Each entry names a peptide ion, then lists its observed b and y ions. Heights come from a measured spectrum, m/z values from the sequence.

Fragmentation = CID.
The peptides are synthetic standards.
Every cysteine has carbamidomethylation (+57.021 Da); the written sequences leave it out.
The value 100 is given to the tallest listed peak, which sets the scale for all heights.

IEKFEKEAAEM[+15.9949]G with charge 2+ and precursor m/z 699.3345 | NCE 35
223.075	13 y2
243.134	9 b2
352.117	10 y3
371.229	9 b3
388.221	2 b6^2+
423.154	14 y4
440.689	1 y8^2+
452.742	11 b7^2+
488.261	3 b8^2+
494.192	11 y5
514.224	2 y9^2+
518.297	29 b4
523.779	5 b9^2+
578.271	100 y10^2+
588.301	22 b10^2+
623.234	12 y6
642.792	25 y11^2+
647.340	35 b5
661.818	74 b11^2+
751.329	33 y7
775.435	16 b6
880.372	42 y8
904.477	15 b7
975.515	40 b8
1027.440	95 y9
1046.552	40 b9
1155.535	20 y10
1175.594	52 b10

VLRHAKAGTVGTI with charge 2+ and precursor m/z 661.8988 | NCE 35
369.261	18 b3
389.239	5 y4
417.259	4 b8^2+
467.783	11 b9^2+
477.772	2 y10^2+
490.287	11 y5
506.320	13 b4
517.317	79 b10^2+
545.828	48 b11^2+
547.309	5 y6
555.823	22 y11^2+
577.357	50 b5
596.352	100 b12^2+
612.365	13 y12^2+
618.346	50 y7
705.452	61 b6
746.441	20 y8
776.489	27 b7
817.478	7 y9
833.510	8 b8
934.558	8 b9
954.537	21 y10
1033.626	9 b10
1090.648	2 b11
1110.638	2 y11

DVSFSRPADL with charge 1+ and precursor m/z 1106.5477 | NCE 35
415.219	2 y4
692.336	12 b6
805.420	1 y7
860.426	20 b8
892.452	3 y8
975.453	100 b9
991.521	59 y9

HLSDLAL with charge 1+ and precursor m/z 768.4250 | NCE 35
251.150	14 b2
316.223	4 y3
338.182	4 b3
453.209	18 b4
518.282	3 y5
566.293	56 b5
631.366	1 y6
637.330	100 b6

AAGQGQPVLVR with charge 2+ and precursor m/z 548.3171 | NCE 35
175.119	12 y1
200.103	2 b3
274.187	14 y2
328.162	12 b4
356.229	1 y6^2+
385.183	5 b5
387.271	20 y3
448.769	9 y8^2+
477.280	31 y9^2+
486.340	6 y4
513.242	37 b6
583.393	100 y5
610.294	1 b7
709.363	9 b8
711.451	12 y6
768.473	43 y7
822.447	11 b9
896.531	4 y8
921.515	14 b10
953.553	4 y9

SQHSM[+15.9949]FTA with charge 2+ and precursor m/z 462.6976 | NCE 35
191.103	9 y2
216.098	2 b2
338.171	3 y3
353.157	3 b3
367.650	2 b6^2+
418.174	100 b7^2+
440.189	2 b4
572.238	2 y5
587.224	7 b5
709.297	1 y6
734.293	17 b6
835.340	3 b7

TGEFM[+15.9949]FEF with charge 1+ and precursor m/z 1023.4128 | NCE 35
435.187	3 b4
442.197	4 y3
582.223	13 b5
589.233	10 y4
729.291	33 b6
736.301	9 y5
858.334	100 b7
865.344	1 y6
922.365	2 y7

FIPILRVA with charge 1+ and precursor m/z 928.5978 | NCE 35
345.224	2 y3
358.213	3 b3
458.309	4 y4
471.297	8 b4
571.393	2 y5
584.381	8 b5
668.445	33 y6
740.482	100 b6
781.529	45 y7
839.550	36 b7

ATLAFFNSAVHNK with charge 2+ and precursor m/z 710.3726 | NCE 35
261.156	17 y2
286.176	9 b3
357.213	14 b4
398.215	35 y3
458.735	6 y8^2+
497.283	23 y4
504.282	11 b5
532.270	17 y9^2+
568.320	63 y5
580.298	2 b11^2+
624.330	64 y11^2+
637.320	4 b12^2+
651.350	5 b6
655.352	28 y6
674.854	6 y12^2+
765.393	4 b7
769.395	53 y7
852.425	4 b8
916.464	100 y8
923.462	4 b9
1022.531	9 b10
1063.532	78 y9
1134.569	25 y10
1159.589	28 b11
1247.653	5 y11
1273.632	11 b12

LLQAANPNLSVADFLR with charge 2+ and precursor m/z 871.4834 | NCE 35
288.203	1 y2
355.234	4 b3
426.271	4 b4
435.271	5 y3
497.308	9 b5
550.298	7 y4
566.311	5 y10^2+
611.351	16 b6
621.336	14 y5
708.404	1 b7
720.404	6 y6
758.399	16 y14^2+
807.436	19 y7
814.941	2 y15^2+
822.447	2 b8
920.520	3 y8
935.531	9 b9
1022.563	3 b10
1034.563	4 y9
1121.631	4 b11
1131.616	100 y10
1192.668	3 b12
1245.659	44 y11
1307.695	3 b13
1316.696	14 y12
1387.733	11 y13
1454.764	1 b14
1567.848	2 b15

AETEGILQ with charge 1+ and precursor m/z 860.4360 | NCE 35
260.160	3 y2
302.135	4 b3
373.245	5 y3
430.266	7 y4
431.177	3 b4
488.199	5 b5
559.309	10 y5
601.283	75 b6
660.356	19 y6
714.367	100 b7

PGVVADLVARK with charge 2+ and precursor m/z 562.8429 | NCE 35
254.150	45 b3
293.705	4 y5^2+
303.214	13 y2
351.219	1 y6^2+
353.218	29 b4
374.251	20 y3
386.737	3 y7^2+
424.255	24 b5
436.272	17 y8^2+
473.319	28 y4
485.806	34 y9^2+
489.790	63 b10^2+
514.317	32 y10^2+
539.282	70 b6
586.404	75 y5
652.366	12 b7
701.430	57 y6
751.435	17 b8
772.468	100 y7
822.472	5 b9
871.536	57 y8
970.604	7 y9
978.573	21 b10
1027.626	7 y10